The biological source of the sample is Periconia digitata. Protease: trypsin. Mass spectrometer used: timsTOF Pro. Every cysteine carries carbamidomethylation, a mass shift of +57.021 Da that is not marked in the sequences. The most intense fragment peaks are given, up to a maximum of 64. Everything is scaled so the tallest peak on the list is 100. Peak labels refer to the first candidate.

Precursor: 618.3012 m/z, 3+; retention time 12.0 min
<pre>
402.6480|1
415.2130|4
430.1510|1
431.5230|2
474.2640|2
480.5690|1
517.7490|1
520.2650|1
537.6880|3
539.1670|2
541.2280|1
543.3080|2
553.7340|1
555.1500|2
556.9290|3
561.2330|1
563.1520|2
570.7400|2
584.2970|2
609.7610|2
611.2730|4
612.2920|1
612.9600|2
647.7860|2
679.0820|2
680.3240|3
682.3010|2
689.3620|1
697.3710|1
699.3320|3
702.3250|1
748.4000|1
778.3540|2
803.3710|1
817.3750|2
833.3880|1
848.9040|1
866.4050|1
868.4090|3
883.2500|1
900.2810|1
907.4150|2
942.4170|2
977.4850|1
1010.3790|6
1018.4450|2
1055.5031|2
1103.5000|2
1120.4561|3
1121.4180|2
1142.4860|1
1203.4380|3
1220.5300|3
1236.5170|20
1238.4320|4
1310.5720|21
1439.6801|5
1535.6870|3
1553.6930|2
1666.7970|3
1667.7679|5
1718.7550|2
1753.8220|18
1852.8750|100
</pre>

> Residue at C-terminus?
Arginine, symbol R.

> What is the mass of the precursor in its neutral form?
1851.882 Da = 3 × (m/z − 1.00728).

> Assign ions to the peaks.
y5 699.3320, y7 +QD 942.4170, y9 +AE 1142.4860, y11 +PA 1310.5720, y13 +DK 1553.6930, y14 +L 1666.7970, y15 +S 1753.8220, b4 415.2130, b5 +K 543.3080, b10^2+ 520.2650, y5-NH3 682.3010, y13-H2O 1535.6870, y15-H2O^2+ 868.4090, p-H2O^3+ 612.2920, p 1852.8750

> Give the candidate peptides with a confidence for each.
VSLDKPAAEQDCLHNR 99%

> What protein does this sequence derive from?
Formamidase (PDIGIT_LOCUS8361, A0A9W4UIF5), residues 12 to 27.

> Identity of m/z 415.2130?
The ion b4 gives the peak at m/z 415.2130; it corresponds to the first 4 residues (VSLD), charge 1+.

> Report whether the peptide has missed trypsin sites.
It has none.